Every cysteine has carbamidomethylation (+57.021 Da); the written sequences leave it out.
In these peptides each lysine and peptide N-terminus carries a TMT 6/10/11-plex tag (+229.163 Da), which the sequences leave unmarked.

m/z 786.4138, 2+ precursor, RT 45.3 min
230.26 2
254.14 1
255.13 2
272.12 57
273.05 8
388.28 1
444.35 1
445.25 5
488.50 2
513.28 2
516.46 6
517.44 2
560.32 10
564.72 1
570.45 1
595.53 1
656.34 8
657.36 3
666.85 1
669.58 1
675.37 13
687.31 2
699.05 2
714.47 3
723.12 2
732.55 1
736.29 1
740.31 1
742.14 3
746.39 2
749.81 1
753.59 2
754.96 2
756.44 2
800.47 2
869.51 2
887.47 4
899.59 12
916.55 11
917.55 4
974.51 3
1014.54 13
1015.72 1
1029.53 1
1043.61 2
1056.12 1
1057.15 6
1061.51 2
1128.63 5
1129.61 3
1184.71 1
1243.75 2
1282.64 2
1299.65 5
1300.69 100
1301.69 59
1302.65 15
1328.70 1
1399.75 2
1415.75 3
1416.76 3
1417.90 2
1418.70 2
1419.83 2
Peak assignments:
mz,ion
272.12,y2
656.34,y6
445.25,b3
516.46,b4
714.47,b6
916.55,b8
1128.63,b10
1300.69,b12
753.59,y7-H2O
488.50,a4
517.44,b4 M+1
657.36,y6 M+1
917.55,b8 M+1
1129.61,b10 M+1
1301.69,b12 M+1
Candidate: SAGAPTSDLVGDPR
Confidence in the match: 99%
Molecular formula: C63[13C]4H111N18[15N]O24; Calculated mass: 1570.8154 Da; Backbone bonds with an ion: 6 of 13; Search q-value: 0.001; Precursor neutral mass: 1570.813 Da; Residues the ladder does not order: S1-G3, P5-T6, S7-D8, L9-V10, G11-D12, P13-R14

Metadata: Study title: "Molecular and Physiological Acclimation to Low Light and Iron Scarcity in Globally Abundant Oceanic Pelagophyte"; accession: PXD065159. The sample analysed here came from Pelagomonas calceolata. The sample: strain: CCMP1756; material: cells; medium: Aquil synthetic seawater; mixed conditions: iron replete, deplete and resupply at high and low light, day and night, plus pooled reference; fraction: 10. The sample was digested using trypsin. Acquisition details: instrument LTQ Orbitrap Velos, fragmentation CID. Fragment m/z values are accurate only to about 0.5.